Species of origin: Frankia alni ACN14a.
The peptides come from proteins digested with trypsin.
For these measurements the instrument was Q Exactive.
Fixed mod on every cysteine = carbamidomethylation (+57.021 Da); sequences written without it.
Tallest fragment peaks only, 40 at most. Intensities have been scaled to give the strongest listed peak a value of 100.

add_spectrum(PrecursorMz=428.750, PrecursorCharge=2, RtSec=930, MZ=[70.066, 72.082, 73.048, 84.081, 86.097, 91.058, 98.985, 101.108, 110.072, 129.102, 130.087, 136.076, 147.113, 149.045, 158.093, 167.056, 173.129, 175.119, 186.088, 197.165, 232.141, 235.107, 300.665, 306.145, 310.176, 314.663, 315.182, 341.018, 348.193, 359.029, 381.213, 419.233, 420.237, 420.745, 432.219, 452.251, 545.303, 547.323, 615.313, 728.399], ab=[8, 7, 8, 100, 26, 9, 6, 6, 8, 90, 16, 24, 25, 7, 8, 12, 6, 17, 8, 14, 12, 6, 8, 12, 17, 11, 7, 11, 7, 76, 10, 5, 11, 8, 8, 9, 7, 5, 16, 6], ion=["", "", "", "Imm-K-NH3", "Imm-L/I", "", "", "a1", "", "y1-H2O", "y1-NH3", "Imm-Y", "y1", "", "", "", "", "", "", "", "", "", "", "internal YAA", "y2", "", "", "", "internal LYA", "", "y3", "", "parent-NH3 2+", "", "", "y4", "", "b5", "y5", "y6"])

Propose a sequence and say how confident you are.
KLYAAYK
Probability correct: 99%
Other candidates: none

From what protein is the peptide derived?
Pyruvate dehydrogenase E1 component (aceE, Q0RFQ0), residues 388 to 394.

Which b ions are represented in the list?
b5.

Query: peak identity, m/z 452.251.
m/z: 452.251 | Ion: y4 | Description: the last 4 residues (AAYK), charge 1+

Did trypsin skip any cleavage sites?
Missed cleavage count: 1; located after K1.